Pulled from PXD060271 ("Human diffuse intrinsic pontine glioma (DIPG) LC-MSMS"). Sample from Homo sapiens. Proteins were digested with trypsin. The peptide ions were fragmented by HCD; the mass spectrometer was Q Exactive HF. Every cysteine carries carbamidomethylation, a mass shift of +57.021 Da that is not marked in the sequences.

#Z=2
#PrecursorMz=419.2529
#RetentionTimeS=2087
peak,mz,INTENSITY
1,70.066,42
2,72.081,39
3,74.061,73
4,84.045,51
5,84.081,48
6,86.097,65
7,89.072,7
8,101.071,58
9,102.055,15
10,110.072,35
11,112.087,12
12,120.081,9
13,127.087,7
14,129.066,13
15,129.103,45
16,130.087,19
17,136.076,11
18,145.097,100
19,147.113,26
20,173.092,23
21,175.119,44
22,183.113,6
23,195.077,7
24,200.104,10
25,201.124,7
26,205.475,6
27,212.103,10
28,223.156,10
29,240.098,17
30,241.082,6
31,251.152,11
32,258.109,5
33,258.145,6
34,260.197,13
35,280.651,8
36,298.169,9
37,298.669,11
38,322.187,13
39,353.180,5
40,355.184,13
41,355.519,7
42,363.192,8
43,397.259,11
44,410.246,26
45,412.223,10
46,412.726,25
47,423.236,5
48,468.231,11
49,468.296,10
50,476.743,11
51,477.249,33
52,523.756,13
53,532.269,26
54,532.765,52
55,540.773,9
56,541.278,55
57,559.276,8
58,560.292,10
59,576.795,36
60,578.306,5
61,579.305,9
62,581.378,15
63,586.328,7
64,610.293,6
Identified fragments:
imm L/I: 86.097
a1: 101.071
imm Q-NH3: 84.045
imm K-NH3: 84.081
y1-H2O: 129.103
imm H: 110.072
precursor-H2O^2: 410.246
y1: 147.113
y1-NH3: 130.087
b2-NH3: 240.098
y5: 581.378
int LAH: 322.187
y2: 260.197
y3: 397.259
y4: 468.296
b5-H2O: 560.292
b5-H2O^2: 280.651
b4-H2O: 423.236
b5: 578.306
b3-NH3: 353.180
Likeliest peptide: QQLAHLK
Chance of being right: 0.99
Molecular formula: C37H64N12O10 | Monoisotopic mass: 836.4868 Da | Precursor mass error: +5.3 ppm | Matched intensity: 37% | Bond coverage: 5 of 6 | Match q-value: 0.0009 | Protein match: Nestin (NES, P48681) | Location: 286-292 | Residues whose order the peaks leave open: none